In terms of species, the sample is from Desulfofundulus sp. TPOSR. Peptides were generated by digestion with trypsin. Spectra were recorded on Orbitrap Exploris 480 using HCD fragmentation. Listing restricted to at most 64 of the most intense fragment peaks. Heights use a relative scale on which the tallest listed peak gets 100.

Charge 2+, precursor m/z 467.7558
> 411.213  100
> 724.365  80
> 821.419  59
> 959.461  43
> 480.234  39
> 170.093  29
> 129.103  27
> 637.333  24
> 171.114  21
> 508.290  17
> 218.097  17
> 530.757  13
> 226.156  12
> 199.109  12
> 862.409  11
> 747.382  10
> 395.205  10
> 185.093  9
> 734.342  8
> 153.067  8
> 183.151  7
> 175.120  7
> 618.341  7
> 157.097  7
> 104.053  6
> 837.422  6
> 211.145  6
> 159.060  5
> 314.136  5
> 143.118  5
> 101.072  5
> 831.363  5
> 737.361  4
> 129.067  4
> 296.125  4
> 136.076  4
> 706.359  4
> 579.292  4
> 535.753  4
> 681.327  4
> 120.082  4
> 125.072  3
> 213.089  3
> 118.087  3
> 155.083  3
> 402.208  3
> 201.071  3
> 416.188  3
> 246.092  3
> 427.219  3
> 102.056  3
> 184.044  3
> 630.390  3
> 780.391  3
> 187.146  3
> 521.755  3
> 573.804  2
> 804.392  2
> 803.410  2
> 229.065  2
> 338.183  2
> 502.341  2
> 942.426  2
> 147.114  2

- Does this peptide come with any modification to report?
  Negative.

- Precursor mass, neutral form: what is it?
  Taking the proton mass 1.00728 off the m/z and then multiplying by 2 gives 933.497 Da.

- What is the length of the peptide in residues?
  A total of 8 residues.

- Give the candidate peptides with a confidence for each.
  * IPSELGYR (confidence 99%)

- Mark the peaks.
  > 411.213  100 [y7^2]
> 724.365  80 [y6]
> 821.419  59 [y7]
> 959.461  43 [?]
> 480.234  39 [?]
> 170.093  29 [?]
> 129.103  27 [?]
> 637.333  24 [y5]
> 171.114  21 [LG internal]
> 508.290  17 [y4]
> 218.097  17 [?]
> 530.757  13 [?]
> 226.156  12 [?]
> 199.109  12 [?]
> 862.409  11 [?]
> 747.382  10 [?]
> 395.205  10 [y3]
> 185.093  9 [PS internal]
> 734.342  8 [?]
> 153.067  8 [?]
> 183.151  7 [a2]
> 175.120  7 [y1]
> 618.341  7 [?]
> 157.097  7 [PS-28 internal]
> 104.053  6 [?]
> 837.422  6 [?]
> 211.145  6 [b2]
> 159.060  5 [?]
> 314.136  5 [PSE internal]
> 143.118  5 [LG-28 internal]
> 101.072  5 [?]
> 831.363  5 [?]
> 737.361  4 [?]
> 129.067  4 [?]
> 296.125  4 [PSE-18 internal]
> 136.076  4 [Y immonium]
> 706.359  4 [y6-18]
> 579.292  4 [?]
> 535.753  4 [?]
> 681.327  4 [?]
> 120.082  4 [?]
> 125.072  3 [?]
> 213.089  3 [?]
> 118.087  3 [?]
> 155.083  3 [?]
> 402.208  3 [y7-18^2]
> 201.071  3 [?]
> 416.188  3 [?]
> 246.092  3 [?]
> 427.219  3 [b4]
> 102.056  3 [E immonium]
> 184.044  3 [?]
> 630.390  3 [?]
> 780.391  3 [?]
> 187.146  3 [?]
> 521.755  3 [?]
> 573.804  2 [?]
> 804.392  2 [y7-17]
> 803.410  2 [y7-18]
> 229.065  2 [?]
> 338.183  2 [y2]
> 502.341  2 [?]
> 942.426  2 [?]
> 147.114  2 [?]

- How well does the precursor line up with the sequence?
  Since the calculated m/z is 467.7533, the error works out to +5.4 ppm.

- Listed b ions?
  b2 and b4.

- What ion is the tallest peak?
  m/z 411.213: y7^2, the last 7 residues (PSELGYR), charge 2+.

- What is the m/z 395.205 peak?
  Identity of m/z 395.205: y3 - the last 3 residues (GYR), charge 1+.